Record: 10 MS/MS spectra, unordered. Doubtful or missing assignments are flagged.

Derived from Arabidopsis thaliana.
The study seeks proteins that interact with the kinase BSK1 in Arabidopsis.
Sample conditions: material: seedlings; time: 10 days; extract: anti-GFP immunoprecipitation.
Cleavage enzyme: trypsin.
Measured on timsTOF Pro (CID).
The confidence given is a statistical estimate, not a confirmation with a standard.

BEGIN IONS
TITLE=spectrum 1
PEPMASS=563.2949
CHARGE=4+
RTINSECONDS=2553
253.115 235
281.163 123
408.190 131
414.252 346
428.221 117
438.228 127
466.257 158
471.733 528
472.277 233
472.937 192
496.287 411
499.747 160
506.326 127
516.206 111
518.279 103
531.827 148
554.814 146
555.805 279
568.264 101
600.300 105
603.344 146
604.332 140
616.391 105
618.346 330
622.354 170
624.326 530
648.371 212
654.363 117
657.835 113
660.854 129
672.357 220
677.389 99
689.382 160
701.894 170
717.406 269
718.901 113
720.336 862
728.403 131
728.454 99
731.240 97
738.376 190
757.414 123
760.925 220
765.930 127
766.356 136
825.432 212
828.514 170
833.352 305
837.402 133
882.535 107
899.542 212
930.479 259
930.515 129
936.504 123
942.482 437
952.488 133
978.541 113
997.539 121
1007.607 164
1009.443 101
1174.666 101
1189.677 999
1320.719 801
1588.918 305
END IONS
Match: RVFDSDPLMPRPPFVSHPR
Assignment confidence: 0.90
Calculated mass: 2249.1528 Da
Peaks accounted for:
- 1189.677: y_10
- 720.336: b_6
- 1320.719: y_11
- 717.406: y_12^2
- 930.479: b_8
- 660.854: y_11^2
- 765.930: y_13^2
- 757.414: y_13-17^2
- 936.504: y_8
- 657.835: b_11^2
- 518.279: b_4

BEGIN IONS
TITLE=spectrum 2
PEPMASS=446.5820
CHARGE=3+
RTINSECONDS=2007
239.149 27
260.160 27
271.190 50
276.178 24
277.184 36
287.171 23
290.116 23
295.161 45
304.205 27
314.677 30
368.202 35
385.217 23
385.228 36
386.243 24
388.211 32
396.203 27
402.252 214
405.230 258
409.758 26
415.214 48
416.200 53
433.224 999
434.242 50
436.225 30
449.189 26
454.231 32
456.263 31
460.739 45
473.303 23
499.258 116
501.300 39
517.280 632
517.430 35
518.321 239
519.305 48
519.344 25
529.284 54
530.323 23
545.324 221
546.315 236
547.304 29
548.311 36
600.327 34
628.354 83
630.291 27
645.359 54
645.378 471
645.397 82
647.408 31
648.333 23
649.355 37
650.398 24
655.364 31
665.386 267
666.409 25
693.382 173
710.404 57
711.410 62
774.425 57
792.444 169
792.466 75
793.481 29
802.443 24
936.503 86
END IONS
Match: RFEIFKDNLR
Assignment confidence: 0.99
Calculated mass: 1336.7252 Da
Peaks accounted for:
- 433.224: b_3
- 517.280: y_4
- 665.386: a_5
- 405.230: a_3
- 546.315: b_4
- 402.252: y_3
- 693.382: b_5
- 792.444: y_6
- 499.258: y_4-18
- 936.503: b_7
- 628.354: y_5-17
- 774.425: y_6-18
- 529.284: b_4-17
- 645.359: y_5
- 416.200: b_3-17
- 415.214: b_3-18
- 388.211: y_6-17^2
- 314.677: y_5-17^2
- 276.178: a_2
- 385.217: y_3-17

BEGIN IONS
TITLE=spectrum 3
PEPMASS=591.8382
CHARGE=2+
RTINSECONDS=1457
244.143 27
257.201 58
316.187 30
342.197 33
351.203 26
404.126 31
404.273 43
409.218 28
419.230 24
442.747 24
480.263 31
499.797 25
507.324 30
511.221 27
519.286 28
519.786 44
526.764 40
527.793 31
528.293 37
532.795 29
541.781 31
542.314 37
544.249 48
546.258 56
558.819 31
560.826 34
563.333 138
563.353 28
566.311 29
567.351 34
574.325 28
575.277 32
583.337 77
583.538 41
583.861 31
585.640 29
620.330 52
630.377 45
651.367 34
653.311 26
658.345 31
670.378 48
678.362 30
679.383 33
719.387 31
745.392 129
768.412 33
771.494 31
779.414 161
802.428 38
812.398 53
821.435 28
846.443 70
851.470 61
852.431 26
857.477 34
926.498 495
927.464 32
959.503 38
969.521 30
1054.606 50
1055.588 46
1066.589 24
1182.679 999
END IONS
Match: KKFTDFAAVR
Assignment confidence: 0.90
Calculated mass: 1181.6557 Da
Peaks accounted for:
- 1182.679: precursor
- 926.498: y_8
- 779.414: y_7
- 563.333: y_5
- 583.337: precursor-17^2
- 257.201: b_2
- 620.330: b_5
- 404.273: b_3
- 528.293: y_9^2 isotope
- 527.793: y_9^2
- 678.362: y_6
- 519.286: y_9-17^2
- 821.435: b_7-17

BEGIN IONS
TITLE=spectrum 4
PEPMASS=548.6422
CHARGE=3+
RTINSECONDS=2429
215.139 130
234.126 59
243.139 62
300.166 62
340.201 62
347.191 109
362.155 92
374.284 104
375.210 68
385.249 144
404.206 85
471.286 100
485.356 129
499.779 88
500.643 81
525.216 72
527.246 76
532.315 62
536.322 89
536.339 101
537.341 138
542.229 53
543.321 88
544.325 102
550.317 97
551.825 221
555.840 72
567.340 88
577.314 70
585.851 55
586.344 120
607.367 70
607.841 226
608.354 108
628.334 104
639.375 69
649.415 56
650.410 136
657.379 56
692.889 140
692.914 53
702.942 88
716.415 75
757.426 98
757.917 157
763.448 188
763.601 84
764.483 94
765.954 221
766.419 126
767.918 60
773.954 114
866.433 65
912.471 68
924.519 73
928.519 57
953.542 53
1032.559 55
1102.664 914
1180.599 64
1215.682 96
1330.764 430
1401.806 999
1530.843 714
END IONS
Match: IEAVEPNKNLITFR
Assignment confidence: 0.99
Calculated mass: 1642.9043 Da
Peaks accounted for:
- 1401.806: y_12
- 1102.664: y_9
- 1530.843: y_13
- 1330.764: y_11
- 607.841: y_10-17^2
- 551.825: y_9^2
- 763.448: y_6
- 692.889: y_12-17^2
- 215.139: a_2
- 757.426: y_13-17^2
- 536.322: y_4
- 543.321: y_9-17^2
- 243.139: b_2
- 340.201: internal-PNK
- 649.415: y_5
- 657.379: y_11-17^2

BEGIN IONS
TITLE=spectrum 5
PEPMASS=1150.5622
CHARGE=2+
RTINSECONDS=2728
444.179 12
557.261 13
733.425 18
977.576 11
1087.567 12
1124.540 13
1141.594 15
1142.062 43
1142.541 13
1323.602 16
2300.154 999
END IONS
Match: EAIDGAYIDSKC[Carbamidomethyl]PFTGTVSIR
Assignment confidence: 0.60
Peaks accounted for:
- 1142.062: precursor-17^2
- 733.425: y_7
- 1323.602: b_12
- 557.261: b_6

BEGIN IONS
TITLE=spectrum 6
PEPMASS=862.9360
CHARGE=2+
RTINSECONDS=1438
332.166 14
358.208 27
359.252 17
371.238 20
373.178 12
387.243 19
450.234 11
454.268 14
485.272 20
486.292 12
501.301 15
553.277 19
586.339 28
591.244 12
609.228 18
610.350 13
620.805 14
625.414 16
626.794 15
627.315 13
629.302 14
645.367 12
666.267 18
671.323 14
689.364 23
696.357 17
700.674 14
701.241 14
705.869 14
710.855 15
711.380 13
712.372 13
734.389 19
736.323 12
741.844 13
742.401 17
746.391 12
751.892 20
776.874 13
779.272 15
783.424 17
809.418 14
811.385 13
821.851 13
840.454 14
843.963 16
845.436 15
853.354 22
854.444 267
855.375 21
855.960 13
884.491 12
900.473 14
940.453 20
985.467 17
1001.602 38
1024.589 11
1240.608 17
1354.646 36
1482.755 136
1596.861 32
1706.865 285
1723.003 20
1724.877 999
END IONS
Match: EIKNTGGGSNFYVNPK
Assignment confidence: 0.90
Calculated mass: 1723.8529 Da
Peaks accounted for:
- 1724.877: precursor
- 1482.755: y_14
- 1354.646: y_13
- 358.208: y_3
- 485.272: b_4
- 940.453: b_10-18
- 371.238: b_3
- 553.277: b_11^2
- 1240.608: y_12
- 620.805: y_12^2

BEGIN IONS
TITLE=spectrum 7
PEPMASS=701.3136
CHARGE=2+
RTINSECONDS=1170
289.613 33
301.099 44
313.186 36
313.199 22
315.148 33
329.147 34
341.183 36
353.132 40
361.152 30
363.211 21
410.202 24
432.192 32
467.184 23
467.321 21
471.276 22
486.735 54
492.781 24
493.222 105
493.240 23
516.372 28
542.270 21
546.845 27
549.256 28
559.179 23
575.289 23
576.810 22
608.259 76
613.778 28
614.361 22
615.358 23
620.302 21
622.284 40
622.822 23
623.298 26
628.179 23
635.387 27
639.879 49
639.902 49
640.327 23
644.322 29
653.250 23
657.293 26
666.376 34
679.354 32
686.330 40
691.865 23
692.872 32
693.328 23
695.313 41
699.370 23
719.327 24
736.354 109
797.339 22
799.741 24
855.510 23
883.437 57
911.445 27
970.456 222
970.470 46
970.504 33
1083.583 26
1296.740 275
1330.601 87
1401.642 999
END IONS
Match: ASC[Carbamidomethyl]ISFKDSAC[Carbamidomethyl]R
Assignment confidence: 0.99
Calculated mass: 1400.6177 Da
Peaks accounted for:
- 1401.642: precursor
- 970.456: y_8
- 736.354: y_6
- 493.222: y_4
- 1330.601: y_11
- 608.259: y_5
- 301.099: b_3-18
- 622.284: y_10^2
- 432.192: b_4
- 613.778: y_10-17^2
- 657.293: y_11-17^2
- 719.327: y_6-17
- 542.270: y_9^2

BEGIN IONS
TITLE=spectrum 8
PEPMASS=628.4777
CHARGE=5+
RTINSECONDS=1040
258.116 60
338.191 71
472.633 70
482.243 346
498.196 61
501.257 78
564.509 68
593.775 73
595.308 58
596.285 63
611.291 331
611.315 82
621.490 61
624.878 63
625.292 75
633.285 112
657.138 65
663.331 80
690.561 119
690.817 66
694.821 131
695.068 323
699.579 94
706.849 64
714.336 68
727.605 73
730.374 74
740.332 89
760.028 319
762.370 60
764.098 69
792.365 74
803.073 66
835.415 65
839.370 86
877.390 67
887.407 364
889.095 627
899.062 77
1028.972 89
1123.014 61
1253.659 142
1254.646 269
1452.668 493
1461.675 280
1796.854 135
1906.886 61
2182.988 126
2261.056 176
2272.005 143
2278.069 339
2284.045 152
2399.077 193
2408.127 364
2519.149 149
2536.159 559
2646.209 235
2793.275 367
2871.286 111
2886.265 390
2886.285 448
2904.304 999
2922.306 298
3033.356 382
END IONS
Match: SEEEQEEGYRKPSYGRSEEQEEGSYR
Assignment confidence: 0.60
Peaks accounted for:
- 2904.304: y_24-18
- 2536.159: y_21
- 1452.668: y_24-18^2
- 3033.356: y_25-18
- 2793.275: y_23
- 887.407: y_15^2
- 482.243: y_4
- 2278.069: y_19
- 611.291: y_5
- 760.028: y_19^3
- 2922.306: y_24
- 1461.675: y_24^2
- 2646.209: y_22-18
- 2399.077: b_20
- 2261.056: y_19-17
- 2519.149: y_21-17
- 740.332: y_6
- 338.191: y_2
- 624.878: precursor-18^5

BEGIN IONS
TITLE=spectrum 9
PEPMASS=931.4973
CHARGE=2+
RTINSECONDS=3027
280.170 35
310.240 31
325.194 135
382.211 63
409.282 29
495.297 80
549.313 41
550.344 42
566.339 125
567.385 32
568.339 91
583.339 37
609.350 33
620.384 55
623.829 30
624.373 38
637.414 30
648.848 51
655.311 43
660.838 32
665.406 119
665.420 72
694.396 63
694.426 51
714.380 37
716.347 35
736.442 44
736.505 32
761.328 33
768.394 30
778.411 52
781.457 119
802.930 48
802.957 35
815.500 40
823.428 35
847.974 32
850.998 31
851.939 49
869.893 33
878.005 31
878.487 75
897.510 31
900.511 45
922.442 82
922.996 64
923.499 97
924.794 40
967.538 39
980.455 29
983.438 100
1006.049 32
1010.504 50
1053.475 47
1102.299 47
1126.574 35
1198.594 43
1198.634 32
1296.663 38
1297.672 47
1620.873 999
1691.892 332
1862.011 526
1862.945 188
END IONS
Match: GIAPNIVAC[Carbamidomethyl]NASLYSLAK
Assignment confidence: 0.90
Calculated mass: 1860.9768 Da
Peaks accounted for:
- 1620.873: y_15
- 1862.011: precursor
- 1691.892: y_16
- 325.194: internal-PNI
- 566.339: b_6
- 665.406: b_7
- 781.457: y_7
- 923.499: precursor-17^2 isotope
- 495.297: internal-PNIVA
- 922.996: precursor-17^2
- 648.848: y_12^2
- 694.426: y_6
- 1010.504: b_10
- 1297.672: y_12 isotope
- 736.442: b_8
- 549.313: b_6-17
- 1296.663: y_12
- 1126.574: y_10
- 637.414: a_7

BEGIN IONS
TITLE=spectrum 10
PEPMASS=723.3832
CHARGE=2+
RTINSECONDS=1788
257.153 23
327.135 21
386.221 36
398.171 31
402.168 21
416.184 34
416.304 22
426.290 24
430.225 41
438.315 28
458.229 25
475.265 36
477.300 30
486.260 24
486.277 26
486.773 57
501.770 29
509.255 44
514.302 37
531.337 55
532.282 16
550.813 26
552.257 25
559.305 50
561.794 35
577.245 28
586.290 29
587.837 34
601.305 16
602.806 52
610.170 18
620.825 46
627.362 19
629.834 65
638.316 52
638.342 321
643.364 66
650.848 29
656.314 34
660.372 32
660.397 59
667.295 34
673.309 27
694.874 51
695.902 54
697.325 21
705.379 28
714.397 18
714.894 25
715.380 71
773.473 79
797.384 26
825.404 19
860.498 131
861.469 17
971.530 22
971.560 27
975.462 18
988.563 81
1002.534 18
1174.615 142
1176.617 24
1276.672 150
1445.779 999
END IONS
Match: GITGEQSLEDRLK
Assignment confidence: 0.99
Calculated mass: 1444.7522 Da
Peaks accounted for:
- 1445.779: precursor
- 638.342: y_11^2
- 1174.615: y_10
- 860.498: y_7
- 988.563: y_8
- 773.473: y_6
- 629.834: y_11-17^2
- 531.337: y_4
- 694.874: y_12^2
- 559.305: y_9^2
- 514.302: y_4-17
- 416.184: internal-TGEQ
- 660.372: y_5
- 586.290: b_6
- 673.309: b_7
- 458.229: b_5
- 714.894: precursor-18^2 isotope
- 486.260: y_8-17^2
- 416.304: y_3
- 971.530: y_8-17
- 402.168: internal-GEQS
- 714.397: precursor-18^2